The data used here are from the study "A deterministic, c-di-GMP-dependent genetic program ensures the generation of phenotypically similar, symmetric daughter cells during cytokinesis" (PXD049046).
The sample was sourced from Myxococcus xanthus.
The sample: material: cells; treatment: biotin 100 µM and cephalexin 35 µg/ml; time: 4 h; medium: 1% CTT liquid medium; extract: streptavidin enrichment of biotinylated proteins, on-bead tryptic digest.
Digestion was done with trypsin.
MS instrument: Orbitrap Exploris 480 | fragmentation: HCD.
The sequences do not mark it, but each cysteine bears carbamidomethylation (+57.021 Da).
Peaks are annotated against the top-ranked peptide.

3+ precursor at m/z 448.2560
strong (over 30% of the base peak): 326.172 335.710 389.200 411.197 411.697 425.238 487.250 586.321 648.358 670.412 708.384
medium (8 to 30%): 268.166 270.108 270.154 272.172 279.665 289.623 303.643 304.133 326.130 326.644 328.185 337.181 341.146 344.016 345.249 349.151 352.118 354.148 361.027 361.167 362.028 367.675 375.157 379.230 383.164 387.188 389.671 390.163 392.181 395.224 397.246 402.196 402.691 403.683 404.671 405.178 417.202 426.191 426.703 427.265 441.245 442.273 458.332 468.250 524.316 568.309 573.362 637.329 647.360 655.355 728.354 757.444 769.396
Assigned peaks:
  345.249 y3 +VVK
  458.332 y4 +L
  573.362 y5 +D
  670.412 y6 +P
  335.710 y6++
  757.444 y7 +S
  379.230 y7++
  487.250 b5
  586.321 b6 +V
  337.181 b7++ +S
  568.309 b6-H2O
  326.172 int. PDL
  328.185 int. DLV
  387.188 int. ATDV
  425.238 int. PDLV
Interpretation: AKATDVSPDLVVK (very high)
PTMs: none
Molecular formula: C59H103N15O20
Theoretical neutral mass: 1341.7504 Da
Precursor mass error: -3.1 ppm
Intensity explained: 37%
Bond coverage: 6 of 12
Order not fixed by the main ion series: A1-D5, V11-K13